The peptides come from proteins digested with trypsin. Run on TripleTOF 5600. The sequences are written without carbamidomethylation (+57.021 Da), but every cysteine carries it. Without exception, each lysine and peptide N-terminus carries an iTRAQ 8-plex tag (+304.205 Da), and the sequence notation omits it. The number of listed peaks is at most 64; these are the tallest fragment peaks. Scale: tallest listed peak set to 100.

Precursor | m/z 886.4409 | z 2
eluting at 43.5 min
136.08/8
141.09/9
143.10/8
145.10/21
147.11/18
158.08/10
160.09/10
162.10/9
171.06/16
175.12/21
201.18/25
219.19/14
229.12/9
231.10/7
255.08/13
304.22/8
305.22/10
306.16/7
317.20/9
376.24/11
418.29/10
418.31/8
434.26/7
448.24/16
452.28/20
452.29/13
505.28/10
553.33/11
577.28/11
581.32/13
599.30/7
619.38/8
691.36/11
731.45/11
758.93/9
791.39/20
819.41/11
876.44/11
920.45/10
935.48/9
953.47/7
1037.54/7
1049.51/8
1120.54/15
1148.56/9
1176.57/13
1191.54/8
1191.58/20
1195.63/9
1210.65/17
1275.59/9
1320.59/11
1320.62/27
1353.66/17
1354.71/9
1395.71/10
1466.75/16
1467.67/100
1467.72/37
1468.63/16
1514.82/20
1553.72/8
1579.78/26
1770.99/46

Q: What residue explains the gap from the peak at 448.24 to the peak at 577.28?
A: The residue mass of glutamate (E) is 129.04, which matches the gap of 129.04.

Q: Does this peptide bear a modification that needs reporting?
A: No reportable modification.

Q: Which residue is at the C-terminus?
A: Arginine (R)

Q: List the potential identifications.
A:
  FEAAETLEEAAMR, 99%

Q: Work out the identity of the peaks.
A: 175.12 (y1) | 305.22 (intact tag) | 306.16 (y2) | 448.24 (y4) | 452.28 (b1) | 553.33 (a2) | 577.28 (y5) | 581.32 (b2) | 819.41 (y7) | 920.45 (y8) | 935.48 (b6-H2O) | 953.47 (b6) | 1049.51 (y9) | 1120.54 (y10) | 1191.58 (y11) | 1195.63 (b8) | 1320.62 (y12) | 1395.71 (b10) | 1466.75 (b11) | 1579.78 (b12-H2O)

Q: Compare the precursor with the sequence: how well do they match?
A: The mass error is -5.2 ppm, as the calculated m/z is 886.4455.

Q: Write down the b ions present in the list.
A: b1, b2, b6, b8, b10 and b11.

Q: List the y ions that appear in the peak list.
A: y1, y2, y4, y5, y7, y8, y9, y10, y11 and y12.